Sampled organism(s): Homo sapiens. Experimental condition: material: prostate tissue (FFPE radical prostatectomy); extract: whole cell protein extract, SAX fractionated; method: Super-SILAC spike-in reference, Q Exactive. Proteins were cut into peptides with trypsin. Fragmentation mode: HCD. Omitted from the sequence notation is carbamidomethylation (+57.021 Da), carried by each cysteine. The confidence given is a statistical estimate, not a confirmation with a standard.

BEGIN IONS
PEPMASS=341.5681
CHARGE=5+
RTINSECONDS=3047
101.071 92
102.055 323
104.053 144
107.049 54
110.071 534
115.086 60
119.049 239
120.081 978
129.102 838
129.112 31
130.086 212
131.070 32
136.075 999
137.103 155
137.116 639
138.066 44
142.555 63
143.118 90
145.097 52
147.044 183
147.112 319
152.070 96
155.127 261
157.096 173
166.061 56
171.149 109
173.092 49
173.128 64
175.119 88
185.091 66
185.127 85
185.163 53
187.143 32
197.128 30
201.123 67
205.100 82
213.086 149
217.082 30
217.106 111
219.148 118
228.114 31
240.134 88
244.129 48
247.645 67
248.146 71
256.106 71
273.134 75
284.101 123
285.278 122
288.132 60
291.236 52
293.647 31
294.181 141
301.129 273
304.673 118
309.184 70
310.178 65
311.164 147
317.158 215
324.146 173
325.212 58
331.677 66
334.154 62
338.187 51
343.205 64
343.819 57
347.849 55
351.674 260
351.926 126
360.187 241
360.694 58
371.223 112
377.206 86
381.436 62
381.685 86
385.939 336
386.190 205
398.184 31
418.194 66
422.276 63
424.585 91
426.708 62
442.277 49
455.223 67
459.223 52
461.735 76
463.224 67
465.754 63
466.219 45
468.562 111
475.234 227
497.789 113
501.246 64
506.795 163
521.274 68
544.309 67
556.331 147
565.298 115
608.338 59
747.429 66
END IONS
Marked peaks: y1 +K = 147.112, y2 +F = 294.181, y3 +K = 422.276, y5 +GE = 608.338, y5²⁺ = 304.673, y8²⁺ +PN[Deamidated]E = 475.234, y8³⁺ = 317.158, y12³⁺ = 468.562, b2 +YH = 301.129, b3 +P = 398.184, y1-H2O = 129.102, y1-NH3 = 130.086, y6-H2O²⁺ = 360.187, a2 = 273.134, precursor⁴⁺ = 426.708, internal-PDKN = 455.223, E immonium = 102.055, H immonium = 110.071, F immonium = 120.081, Y immonium = 136.075
ID: YHPDKNPN[Deamidated]EGEKFK, 50%; or YHPDKNPDEGEKFK, 45%
Observed mass: 1702.804 Da